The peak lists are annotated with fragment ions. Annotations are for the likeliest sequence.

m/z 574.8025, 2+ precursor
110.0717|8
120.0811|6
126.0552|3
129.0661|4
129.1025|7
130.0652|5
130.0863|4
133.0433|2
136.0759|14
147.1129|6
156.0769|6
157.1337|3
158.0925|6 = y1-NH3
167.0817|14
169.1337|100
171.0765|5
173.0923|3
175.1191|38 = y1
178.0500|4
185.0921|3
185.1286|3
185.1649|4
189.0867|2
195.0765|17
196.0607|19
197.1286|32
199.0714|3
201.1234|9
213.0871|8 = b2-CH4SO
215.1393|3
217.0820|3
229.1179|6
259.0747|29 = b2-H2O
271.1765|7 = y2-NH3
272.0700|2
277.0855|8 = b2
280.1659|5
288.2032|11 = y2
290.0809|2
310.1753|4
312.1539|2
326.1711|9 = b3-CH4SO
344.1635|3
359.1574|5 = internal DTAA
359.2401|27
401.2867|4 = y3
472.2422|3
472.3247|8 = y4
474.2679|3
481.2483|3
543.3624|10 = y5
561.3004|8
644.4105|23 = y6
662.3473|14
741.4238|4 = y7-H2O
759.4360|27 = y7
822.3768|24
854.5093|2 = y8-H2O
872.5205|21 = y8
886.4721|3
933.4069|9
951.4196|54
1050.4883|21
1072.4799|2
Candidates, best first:
* EM(ox)IDTAAILR (55%)
* EM(ox)LDTAAILR (45%)
The sequence fits with Ile and with Leu.
Measured neutral mass: 1147.590 Da

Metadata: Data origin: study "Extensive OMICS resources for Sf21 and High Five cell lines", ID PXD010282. Species listed for the study: Spodoptera frugiperda and Trichoplusia ni. Experimental condition: strain: Sf21; material: cells; extract: tryptic peptides, high pH reversed-phase prefractionated; method: MaxQuant Andromeda peak list, HCD FTMS. The digest was prepared with trypsin. Processing: isotope clusters collapsed and converted to charge 1; other peaks left as measured.